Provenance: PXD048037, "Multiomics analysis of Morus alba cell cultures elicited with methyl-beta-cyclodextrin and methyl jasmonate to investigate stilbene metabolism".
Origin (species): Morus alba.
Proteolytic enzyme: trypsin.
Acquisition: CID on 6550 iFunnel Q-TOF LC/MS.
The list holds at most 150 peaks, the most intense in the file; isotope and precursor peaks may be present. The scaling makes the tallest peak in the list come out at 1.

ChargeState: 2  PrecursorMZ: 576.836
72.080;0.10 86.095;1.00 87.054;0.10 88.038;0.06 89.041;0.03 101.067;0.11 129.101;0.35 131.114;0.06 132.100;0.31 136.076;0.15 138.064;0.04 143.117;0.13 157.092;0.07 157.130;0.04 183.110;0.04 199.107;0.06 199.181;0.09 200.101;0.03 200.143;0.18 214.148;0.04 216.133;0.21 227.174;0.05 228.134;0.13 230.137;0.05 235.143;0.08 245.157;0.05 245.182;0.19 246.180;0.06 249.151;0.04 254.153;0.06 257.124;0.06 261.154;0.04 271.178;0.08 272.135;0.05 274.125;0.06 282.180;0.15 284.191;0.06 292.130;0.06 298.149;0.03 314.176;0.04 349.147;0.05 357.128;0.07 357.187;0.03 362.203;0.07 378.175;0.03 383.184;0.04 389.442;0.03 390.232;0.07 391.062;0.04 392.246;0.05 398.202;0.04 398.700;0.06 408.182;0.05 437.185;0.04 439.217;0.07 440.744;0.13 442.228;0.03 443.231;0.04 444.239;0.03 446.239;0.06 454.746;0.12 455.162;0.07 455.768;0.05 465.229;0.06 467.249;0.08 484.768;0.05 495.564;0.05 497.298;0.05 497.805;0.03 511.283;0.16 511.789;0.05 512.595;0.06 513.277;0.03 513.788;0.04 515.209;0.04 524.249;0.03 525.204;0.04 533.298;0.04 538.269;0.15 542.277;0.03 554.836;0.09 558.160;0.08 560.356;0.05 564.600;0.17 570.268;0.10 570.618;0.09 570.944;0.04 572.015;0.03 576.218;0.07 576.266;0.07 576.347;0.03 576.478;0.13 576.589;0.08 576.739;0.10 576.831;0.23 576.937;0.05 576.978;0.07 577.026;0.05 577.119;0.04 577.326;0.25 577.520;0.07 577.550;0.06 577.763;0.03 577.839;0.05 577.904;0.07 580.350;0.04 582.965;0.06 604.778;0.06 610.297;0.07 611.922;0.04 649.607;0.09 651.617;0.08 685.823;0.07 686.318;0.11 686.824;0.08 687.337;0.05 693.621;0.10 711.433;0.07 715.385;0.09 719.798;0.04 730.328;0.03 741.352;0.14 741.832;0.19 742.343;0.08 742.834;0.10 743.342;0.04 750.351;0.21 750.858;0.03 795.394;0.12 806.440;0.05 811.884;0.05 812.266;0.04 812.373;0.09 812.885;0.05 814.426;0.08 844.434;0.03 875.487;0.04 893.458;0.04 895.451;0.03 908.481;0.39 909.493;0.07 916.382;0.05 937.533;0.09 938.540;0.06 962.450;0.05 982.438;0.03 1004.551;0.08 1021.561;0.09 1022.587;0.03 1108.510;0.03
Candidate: SKPEPAQGLIL
How sure: confident, 98%
PTMs: none
Molecular formula: C52H89N13O16
Theoretical neutral mass: 1151.6550 Da
Intensity explained: 28%
Measured neutral mass: 1151.657 Da
Interpreted peaks: 86.095 immonium L/I | 132.100 y1 | 199.107 b2-NH3 | 216.133 b2 | 227.174 y2-H2O | 245.182 y2 | 257.124 internal AQG | 398.202 b8 2+ | 442.228 b4 | 446.239 b9-NH3 2+ | 454.746 b9 2+ | 511.283 b10 2+ | 511.789 b10 2+ M+1 | 576.831 precursor 2+ | 711.433 y7 | 795.394 b8 | 908.481 b9 | 937.533 y9 | 938.540 y9 M+1 | 1004.551 b10-NH3 | 1021.561 b10